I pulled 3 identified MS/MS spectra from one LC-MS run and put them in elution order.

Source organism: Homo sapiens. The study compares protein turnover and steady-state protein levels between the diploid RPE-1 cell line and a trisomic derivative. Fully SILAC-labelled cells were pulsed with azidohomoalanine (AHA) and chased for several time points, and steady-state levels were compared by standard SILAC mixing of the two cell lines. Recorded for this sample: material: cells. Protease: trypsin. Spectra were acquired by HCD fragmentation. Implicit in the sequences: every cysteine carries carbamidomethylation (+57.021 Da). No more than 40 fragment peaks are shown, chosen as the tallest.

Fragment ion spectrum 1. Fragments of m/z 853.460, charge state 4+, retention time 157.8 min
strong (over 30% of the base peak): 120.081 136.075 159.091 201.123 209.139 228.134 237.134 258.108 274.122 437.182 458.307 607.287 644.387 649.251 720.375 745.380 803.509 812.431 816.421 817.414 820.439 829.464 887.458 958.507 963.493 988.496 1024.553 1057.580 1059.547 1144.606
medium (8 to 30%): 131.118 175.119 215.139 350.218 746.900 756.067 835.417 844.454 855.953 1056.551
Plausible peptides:
#1 HVILGTQQFKPNEFASQINLSVENAWGILR as its M+1 isotope (0.90)
Precursor neutral mass: 3409.811 Da (M+1 peak); Order taken from the database: H1-V2, L4-F9, K10-E13, S16-Q17, I18-L20, N24-A25, G27-L29
Assignments: 120.081: imm. F, 159.091: imm. W, 175.119: y1, 201.123: int. LS, 209.139: a2, 228.134: int. IN, 237.134: b2, 350.218: b3, 458.307: y4, 644.387: y5, 746.900: b13++, 756.067: b20+++, 812.431: y7-NH3, 820.439: b14++, 829.464: y7, 855.953: b15++, 958.507: y8, 963.493: b17++, 1024.553: b9, 1057.580: y9, 1144.606: y10

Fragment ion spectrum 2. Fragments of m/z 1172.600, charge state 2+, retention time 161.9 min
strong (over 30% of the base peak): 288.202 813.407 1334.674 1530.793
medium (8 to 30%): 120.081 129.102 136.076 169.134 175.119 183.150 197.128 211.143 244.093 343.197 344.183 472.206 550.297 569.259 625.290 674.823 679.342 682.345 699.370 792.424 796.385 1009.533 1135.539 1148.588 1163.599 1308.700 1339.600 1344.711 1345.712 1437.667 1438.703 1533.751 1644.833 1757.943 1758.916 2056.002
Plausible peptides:
#1 KVDNELNPVWNEILEFDLR as its M+1 isotope (0.90)
Precursor neutral mass: 2343.185 Da (M+1 peak); Order taken from the database: K1-D3, N4-L6, P8-V9, N11-E12, F16-D17
Assignments: 120.081: imm. F, 169.134: int. PV-CO, 175.119: y1, 197.128: int. PV, 211.143: b2-NH3, 244.093: int. NE, 288.202: y2, 343.197: b3, 472.206: int. DNEL, 550.297: y4, 569.259: b5-NH3, 679.342: y5, 682.345: b6-NH3, 699.370: b6, 792.424: y6, 796.385: b7-NH3, 813.407: b7, 1009.533: b9, 1148.588: y9, 1163.599: p-NH3++, 1334.674: y10, 1438.703: b12, 1530.793: y12, 1644.833: y13, 2056.002: b17

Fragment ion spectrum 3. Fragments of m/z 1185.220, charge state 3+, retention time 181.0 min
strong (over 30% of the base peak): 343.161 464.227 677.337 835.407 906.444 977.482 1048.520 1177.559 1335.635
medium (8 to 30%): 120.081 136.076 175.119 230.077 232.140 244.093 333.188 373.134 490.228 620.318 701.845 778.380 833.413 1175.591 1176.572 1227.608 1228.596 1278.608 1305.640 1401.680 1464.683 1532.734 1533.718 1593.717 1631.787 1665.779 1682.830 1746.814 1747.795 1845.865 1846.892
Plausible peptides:
#1 NDLFLSEVFHQAMVDVNEEGTEAAAGTGGVMTGR as its M+1 isotope (0.85)
Precursor neutral mass: 3552.638 Da (M+1 peak); Order taken from the database: N1-D2, L5-A12, M13-V14, V16-N17, G29-V30
Assignments: 120.081: imm. F, 175.119: y1, 230.077: b2, 232.140: y2, 244.093: int. NE, 333.188: y3, 343.161: b3, 373.134: int. NEE, 464.227: y4, 490.228: b4, 620.318: y6, 677.337: y7, 778.380: y8, 835.407: y9, 906.444: y10, 977.482: y11, 1048.520: y12, 1177.559: y13, 1278.608: y14, 1335.635: y15, 1401.680: b12, 1464.683: y16, 1593.717: y17, 1631.787: b14, 1746.814: b15